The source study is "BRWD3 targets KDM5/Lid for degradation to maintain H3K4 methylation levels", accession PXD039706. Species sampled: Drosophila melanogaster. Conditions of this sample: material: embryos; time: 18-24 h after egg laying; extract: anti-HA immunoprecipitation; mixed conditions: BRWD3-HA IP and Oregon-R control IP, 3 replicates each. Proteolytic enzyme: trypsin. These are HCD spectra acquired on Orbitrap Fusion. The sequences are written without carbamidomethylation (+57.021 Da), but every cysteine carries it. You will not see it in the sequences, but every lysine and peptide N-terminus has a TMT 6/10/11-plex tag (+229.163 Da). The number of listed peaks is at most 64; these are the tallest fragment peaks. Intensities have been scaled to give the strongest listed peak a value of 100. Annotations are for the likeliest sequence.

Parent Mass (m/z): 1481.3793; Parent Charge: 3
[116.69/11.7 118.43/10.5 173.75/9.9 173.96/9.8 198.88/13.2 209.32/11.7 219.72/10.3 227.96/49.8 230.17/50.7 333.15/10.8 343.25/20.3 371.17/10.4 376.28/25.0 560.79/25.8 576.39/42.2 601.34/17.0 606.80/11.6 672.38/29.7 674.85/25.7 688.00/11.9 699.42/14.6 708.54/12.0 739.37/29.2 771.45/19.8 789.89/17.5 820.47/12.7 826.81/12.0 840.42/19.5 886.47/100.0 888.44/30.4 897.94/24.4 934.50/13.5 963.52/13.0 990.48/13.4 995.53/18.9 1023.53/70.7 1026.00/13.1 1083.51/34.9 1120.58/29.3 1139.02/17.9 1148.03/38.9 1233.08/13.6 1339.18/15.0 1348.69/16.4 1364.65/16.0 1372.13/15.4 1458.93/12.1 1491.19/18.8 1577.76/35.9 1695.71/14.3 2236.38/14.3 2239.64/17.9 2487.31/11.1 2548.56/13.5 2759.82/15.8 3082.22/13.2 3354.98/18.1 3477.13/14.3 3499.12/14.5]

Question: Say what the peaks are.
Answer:
376.28  y1 +K
576.39  y3 +TV
820.47  y5 +ED
934.50  y6 +N
1364.65  y9 +EDW
1577.76  y12 +GGV
343.25  b1 +I
601.34  b3 +EE
672.38  b4 +A
771.45  b5 +V
886.47  b6 +D
1023.53  b7 +H
1120.58  b8 +P
560.79  b8²⁺
1348.69  b10 +VE
674.85  b10²⁺
739.37  b11²⁺ +E
789.89  b12²⁺ +T
840.42  b13²⁺ +T
990.48  b15²⁺ +NW
1026.00  b16²⁺ +A
1083.51  b17²⁺ +D
1148.03  b18²⁺ +E
1233.08  b20²⁺ +VA
888.44  b14-H2O²⁺
1139.02  b18-H2O²⁺
995.53  a7
230.17  whole tag

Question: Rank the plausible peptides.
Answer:
- IEEAVDHPVEETTNWADEVAAETVGGVEDWNEDTVK, 99%

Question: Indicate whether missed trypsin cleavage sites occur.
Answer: Zero.